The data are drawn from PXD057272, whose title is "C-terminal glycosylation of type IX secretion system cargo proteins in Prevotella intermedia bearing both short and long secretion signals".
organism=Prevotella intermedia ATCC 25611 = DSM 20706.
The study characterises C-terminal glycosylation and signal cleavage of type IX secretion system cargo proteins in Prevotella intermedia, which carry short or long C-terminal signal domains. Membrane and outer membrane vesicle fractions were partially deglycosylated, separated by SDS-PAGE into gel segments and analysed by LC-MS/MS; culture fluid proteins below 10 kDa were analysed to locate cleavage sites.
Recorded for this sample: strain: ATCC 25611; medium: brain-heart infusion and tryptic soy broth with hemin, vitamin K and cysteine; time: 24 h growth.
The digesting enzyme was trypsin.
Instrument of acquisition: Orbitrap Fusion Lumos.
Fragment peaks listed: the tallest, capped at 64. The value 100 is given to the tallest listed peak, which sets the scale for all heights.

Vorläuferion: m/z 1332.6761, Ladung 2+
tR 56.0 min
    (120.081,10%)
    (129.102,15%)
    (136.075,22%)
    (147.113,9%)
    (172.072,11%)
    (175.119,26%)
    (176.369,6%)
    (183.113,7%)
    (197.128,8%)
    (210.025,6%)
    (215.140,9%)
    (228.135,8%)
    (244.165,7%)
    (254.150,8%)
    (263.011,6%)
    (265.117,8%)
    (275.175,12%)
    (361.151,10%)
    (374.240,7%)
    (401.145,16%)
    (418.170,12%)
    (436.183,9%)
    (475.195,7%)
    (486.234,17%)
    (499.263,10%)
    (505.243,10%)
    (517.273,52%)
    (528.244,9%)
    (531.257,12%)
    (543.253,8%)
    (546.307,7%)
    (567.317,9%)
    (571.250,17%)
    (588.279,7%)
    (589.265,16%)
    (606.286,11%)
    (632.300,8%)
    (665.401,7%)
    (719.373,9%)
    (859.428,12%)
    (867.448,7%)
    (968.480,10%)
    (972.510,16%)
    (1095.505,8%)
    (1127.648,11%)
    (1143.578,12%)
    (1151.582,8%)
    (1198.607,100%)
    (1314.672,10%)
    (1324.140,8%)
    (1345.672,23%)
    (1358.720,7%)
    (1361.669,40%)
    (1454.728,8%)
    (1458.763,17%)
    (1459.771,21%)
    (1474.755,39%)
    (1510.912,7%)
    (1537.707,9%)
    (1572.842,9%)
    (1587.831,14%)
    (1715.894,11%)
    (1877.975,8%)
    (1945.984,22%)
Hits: unassigned
Measured neutral mass: 2663.338 Da